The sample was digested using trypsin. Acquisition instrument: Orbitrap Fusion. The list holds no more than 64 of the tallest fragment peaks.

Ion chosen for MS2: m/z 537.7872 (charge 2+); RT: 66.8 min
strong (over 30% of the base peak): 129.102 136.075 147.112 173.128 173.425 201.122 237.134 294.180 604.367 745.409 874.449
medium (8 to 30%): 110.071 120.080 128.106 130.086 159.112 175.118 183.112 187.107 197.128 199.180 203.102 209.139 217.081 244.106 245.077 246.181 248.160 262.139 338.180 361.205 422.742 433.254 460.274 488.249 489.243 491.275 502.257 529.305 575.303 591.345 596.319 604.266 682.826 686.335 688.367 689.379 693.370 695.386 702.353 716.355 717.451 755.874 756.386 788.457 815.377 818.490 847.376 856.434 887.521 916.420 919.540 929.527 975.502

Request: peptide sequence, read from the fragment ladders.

At charge 2+, a precursor m/z of 537.7872 gives a neutral mass of 1073.560 Da.

In the y series, reading runs from the C-terminus and begins at water plus a proton (19.018):
y1 147.112: +128.094 = K
y2 262.139: +115.027 = D
y3 361.205: +99.066 = V
y4 460.274: +99.069 = V
y5 575.303: +115.029 = D
y7 745.409: +170.106 = a gap that fits A + V, or G + L/I (order open)
y8 874.449: +129.040 = E
y9 975.502: +101.053 = T
From the final y ion to the whole peptide (MH+): 99.07 = V

Together the steps give VTE[170.106]DVVDK, with each open stretch written as its mass.

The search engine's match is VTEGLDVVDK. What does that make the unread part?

170.106: GL, 170.106 by calculation
Peptide mass: 1073.560 Da (calculated).

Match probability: 99%
Peak assignments: y1-H2O = 129.102, y1-NH3 = 130.086, y1 = 147.112, a2 = 173.128, b2-H2O = 183.112, b2 = 201.122, y2 = 262.139, y3 = 361.205, y4 = 460.274, y9²⁺ = 488.249, y5 = 575.303, y7 = 745.409, y8-H2O = 856.434, y8 = 874.449, y9 = 975.502
Looks chimeric with: HVPVYVTEDMVGHK, charge 3, m/z 537.60; its peaks: b2 = 237.134, b4 = 433.254, b5 = 596.319, b6 = 695.386, y8 = 916.420